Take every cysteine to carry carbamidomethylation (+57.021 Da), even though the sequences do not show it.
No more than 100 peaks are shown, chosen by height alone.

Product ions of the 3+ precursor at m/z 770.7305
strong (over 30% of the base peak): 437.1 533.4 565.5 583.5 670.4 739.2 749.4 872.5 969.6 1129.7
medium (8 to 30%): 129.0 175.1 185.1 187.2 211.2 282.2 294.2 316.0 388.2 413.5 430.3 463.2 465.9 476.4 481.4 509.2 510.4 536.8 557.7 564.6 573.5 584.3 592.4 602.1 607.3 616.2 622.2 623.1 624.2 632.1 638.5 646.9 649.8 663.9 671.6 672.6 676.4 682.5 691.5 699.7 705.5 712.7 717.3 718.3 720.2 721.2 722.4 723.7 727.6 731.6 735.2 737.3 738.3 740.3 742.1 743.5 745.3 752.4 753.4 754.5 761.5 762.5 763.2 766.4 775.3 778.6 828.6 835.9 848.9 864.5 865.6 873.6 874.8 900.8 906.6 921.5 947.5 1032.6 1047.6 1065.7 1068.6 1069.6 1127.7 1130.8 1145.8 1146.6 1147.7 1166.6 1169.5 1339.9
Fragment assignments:
175.1 y1
775.3 y7
872.5 y8
437.1 y8²⁺
583.5 y11²⁺
607.3 b5
864.5 b7
481.4 b8²⁺
1145.8 b10
573.5 b10²⁺
670.4 b12²⁺
720.2 b13²⁺
1068.6 y10 or b20²⁺
873.6 y8 M+1
Putative peptide: KIEHVQEPPSPPVPPESTEGR, high, 99%
Theoretical neutral mass: 2309.1652 Da | Precursor mass error: +1.9 ppm | Explained intensity: 20% | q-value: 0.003 | Source protein: Transmembrane protein (TGME49_305270, S8GG18) | Position in protein: 146-166 | Observed mass: 2309.170 Da | Residues the ladder does not order: K1-V5, Q6-E7, P9-S10, P15-G20

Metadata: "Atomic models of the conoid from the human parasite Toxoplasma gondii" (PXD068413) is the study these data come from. Species sampled: Toxoplasma gondii. The digesting enzyme was trypsin. Data were collected on Orbitrap Eclipse. Low-resolution MS/MS; allow 0.5 m/z on fragment masses.